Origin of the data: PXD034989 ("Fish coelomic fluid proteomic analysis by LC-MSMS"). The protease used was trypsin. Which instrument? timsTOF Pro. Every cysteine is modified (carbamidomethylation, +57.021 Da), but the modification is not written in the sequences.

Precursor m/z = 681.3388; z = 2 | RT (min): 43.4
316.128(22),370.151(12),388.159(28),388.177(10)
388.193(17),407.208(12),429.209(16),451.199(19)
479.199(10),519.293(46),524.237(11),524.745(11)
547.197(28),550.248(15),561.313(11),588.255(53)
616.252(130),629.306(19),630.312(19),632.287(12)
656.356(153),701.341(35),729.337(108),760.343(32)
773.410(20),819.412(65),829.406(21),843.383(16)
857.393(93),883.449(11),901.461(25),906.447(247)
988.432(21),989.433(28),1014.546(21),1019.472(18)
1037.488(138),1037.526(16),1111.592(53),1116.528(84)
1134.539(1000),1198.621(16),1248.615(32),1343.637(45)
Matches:
  NIPMSYHIQMK (0.99)
PTMs: none
Calculated mass: 1360.6632 Da
Precursor mass error: -0.1 ppm
Matched intensity: 73%
Protein match: Alpha-2-macroglobulin-like isoform X1 (LOC113058412, A0A6P6LBY7)
Protein positions: 1396-1406
Neutral mass: 1360.663 Da
Stretches of unproven order: N1-I2, I8-K11
What each peak is: 370.151 = internal SYH-H2O; 388.159 = internal SYH; 519.293 = y4; 616.252 = internal PMSYH; 656.356 = y5; 729.337 = internal PMSYHI; 819.412 = y6; 843.383 = b7; 906.447 = y7; 1019.472 = y8-H2O; 1037.488 = y8; 1116.528 = y9-H2O; 1134.539 = y9
Further peaks fit a co-eluting peptide: YSPLQDPSVVEK, 2+, precursor 681.35. Ions: 901.461 = y8; 1014.546 = y9; 1111.592 = y10; 1198.621 = y11